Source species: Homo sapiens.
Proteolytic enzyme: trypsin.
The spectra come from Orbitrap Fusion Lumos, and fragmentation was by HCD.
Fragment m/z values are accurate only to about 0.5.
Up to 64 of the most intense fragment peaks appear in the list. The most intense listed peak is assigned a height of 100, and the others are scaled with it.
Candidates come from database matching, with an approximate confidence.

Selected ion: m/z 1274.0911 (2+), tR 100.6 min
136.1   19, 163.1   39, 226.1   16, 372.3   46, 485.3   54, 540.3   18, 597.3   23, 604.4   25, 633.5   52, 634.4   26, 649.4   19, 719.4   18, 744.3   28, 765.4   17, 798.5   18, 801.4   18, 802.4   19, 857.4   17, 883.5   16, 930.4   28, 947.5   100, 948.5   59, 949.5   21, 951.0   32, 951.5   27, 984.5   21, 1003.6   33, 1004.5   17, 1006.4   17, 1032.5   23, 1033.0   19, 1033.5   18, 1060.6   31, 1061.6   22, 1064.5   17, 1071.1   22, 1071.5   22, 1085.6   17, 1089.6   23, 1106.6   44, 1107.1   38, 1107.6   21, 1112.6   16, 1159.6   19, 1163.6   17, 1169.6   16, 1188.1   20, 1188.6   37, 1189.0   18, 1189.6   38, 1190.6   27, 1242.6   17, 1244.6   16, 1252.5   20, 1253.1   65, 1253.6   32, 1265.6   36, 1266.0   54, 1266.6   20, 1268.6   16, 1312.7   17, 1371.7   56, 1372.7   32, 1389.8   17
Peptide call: [Carbamyl]-EYFGGFGEVESIELPMDNKTNK
ID confidence: 0.85
Alternative assignments: other (prob. 0.15)
Modified residues: carbamylation on the N-terminus
Chemical formula: C112H167N27O39S
Calculated mass: 2546.1635 Da
Bond coverage: 13 of 21
Protein match: Heterogeneous nuclear ribonucleoprotein D0 (HNRNPD, Q14103)
Location: 200-221
Observed mass: 2546.168 Da
Peak identities:
m/z 136.1: immonium Y
m/z 540.3: b4
m/z 597.3: b5
m/z 604.4: y5
m/z 719.4: y6
m/z 744.3: b6
m/z 801.4: b7
m/z 930.4: b8 or y8-NH3
m/z 947.5: y8
m/z 948.5: y8 iso1
m/z 1033.0: y19²⁺
m/z 1060.6: y9
m/z 1061.6: y9 iso1
m/z 1106.6: y20²⁺
m/z 1188.6: y21²⁺
m/z 1189.6: y10
m/z 1190.6: y10 iso1
m/z 1265.6: precursor-H2O²⁺
m/z 1389.8: y12